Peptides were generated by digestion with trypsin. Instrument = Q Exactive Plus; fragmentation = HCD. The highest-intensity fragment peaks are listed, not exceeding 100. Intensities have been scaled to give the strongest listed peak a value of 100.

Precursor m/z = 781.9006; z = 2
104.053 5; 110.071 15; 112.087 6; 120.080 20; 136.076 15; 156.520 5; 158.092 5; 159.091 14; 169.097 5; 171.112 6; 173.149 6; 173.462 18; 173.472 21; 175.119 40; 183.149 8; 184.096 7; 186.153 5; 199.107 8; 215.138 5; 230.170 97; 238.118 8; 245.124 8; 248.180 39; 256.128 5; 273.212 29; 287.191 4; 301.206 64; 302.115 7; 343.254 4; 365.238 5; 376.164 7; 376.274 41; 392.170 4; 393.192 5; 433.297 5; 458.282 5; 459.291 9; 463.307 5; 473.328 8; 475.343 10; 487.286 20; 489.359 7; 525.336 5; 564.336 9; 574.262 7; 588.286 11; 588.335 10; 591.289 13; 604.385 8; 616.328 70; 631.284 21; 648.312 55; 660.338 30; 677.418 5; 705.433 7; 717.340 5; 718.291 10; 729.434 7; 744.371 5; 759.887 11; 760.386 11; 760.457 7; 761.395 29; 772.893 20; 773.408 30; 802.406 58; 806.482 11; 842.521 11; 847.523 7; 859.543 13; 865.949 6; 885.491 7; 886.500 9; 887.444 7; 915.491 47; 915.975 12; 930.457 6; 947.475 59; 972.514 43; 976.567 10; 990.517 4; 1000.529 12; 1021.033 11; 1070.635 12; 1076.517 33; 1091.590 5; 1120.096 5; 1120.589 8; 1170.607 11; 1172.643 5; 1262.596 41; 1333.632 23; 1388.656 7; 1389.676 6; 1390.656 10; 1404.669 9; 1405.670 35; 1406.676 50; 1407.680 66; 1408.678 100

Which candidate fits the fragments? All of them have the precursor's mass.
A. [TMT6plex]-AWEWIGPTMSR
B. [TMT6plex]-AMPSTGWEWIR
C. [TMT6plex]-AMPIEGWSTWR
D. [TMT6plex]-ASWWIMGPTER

Choice A ([TMT6plex]-AWEWIGPTMSR). In terms of matched b and y ions, the counts are 15 for A, 5 for B, 3 for C and 5 for D.

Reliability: 0.99
Peak identities: {"cleaved tag": 230.170, "b3": 616.328, "b1": 301.206, "y8": 947.475, "b4": 802.406, "y6": 648.312, "b5": 915.491, "b6": 972.514, "y10": 1262.596, "y1": 175.119, "y9": 1076.517, "y7": 761.395, "a1": 273.212, "y6-NH3": 631.284, "b2": 487.286, "precursor-H2O²⁺": 772.893, "imm. W": 159.091, "y5": 591.289, "b8": 1170.607, "a3": 588.335, "a2": 459.291, "y2-NH3": 245.124, "internal GPT-H2O": 238.118, "internal PT": 199.107, "y5-NH3": 574.262, "y3-NH3": 376.164, "y8-NH3": 930.457, "imm. R-NH3": 112.087, "internal IG": 171.112, "internal GPT": 256.128, "y1-NH3": 158.092, "y3": 393.192, "imm. M": 104.053, "y7-NH3": 744.371}
Probable co-eluting peptide: [TMT6plex]-GWDEGLLGMK[TMT6plex] [z=2] - y1 376.274, y3 564.336, y4 677.418, b4 717.340, y6 847.523, b6 887.444, y7 976.567, b7 1000.529, y8 1091.590